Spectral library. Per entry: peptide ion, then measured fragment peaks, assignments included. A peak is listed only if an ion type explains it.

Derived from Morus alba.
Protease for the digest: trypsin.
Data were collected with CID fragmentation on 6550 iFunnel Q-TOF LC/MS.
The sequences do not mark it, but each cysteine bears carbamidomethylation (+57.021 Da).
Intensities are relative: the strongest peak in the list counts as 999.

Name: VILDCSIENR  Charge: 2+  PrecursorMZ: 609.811
72.080 501 imm V
86.094 301 imm L/I
102.054 46 imm E
133.043 174 imm C(cam)
185.162 586 a2
213.158 999 b2
326.243 266 b3
389.678 155 y6 2+
418.203 345 y3
441.263 187 b4
495.223 191 y8-NH3 2+
503.723 115 y8 2+
504.225 136 y8 2+ iso1
560.267 246 y9 2+
601.305 155 b5
618.312 105 y5
778.333 74 y6
783.396 41 b7-H2O
893.377 378 y7
988.466 44 y8-H2O
1006.450 480 y8
Probability: 99%